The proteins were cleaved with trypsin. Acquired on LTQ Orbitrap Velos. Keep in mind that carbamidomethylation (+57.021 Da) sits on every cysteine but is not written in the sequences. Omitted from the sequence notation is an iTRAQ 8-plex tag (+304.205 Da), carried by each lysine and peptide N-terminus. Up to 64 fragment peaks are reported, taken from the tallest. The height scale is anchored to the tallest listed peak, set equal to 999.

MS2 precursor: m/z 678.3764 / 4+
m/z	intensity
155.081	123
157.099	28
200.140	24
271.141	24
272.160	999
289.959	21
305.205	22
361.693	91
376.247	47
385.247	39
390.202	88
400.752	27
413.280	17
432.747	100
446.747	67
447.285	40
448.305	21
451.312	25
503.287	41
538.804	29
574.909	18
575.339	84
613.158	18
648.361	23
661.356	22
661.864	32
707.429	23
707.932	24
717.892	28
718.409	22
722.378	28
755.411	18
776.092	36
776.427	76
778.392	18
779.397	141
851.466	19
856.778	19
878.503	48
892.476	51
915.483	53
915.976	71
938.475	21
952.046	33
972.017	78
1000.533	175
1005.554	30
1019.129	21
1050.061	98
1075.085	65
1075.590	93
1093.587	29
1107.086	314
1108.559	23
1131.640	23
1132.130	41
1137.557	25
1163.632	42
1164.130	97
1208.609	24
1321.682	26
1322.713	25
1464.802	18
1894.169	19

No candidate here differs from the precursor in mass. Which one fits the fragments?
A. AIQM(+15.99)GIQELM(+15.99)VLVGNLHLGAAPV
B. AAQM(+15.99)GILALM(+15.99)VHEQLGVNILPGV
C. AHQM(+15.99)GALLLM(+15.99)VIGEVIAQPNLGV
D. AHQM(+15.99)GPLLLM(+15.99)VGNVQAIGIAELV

B: AAQM(+15.99)GILALM(+15.99)VHEQLGVNILPGV. Matched ions (b and y): 1 for A, 15 for B, 1 for C and 1 for D.

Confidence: almost certain
Explained peaks:
* 272.16 = y3
* 1107.09 = b18 2+
* 1000.53 = b16 2+
* 779.40 = b5
* 155.08 = internal-PG
* 1050.06 = b17 2+
* 1164.13 = b19 2+ iso1
* 575.34 = b3
* 972.02 = b15 2+
* 915.48 = b14 2+
* 892.48 = b6
* 376.25 = b1
* 1163.63 = b19 2+
* 447.29 = b2
* 385.25 = y4
* 1005.55 = b7
* 722.38 = b4
* 271.14 = internal-GVN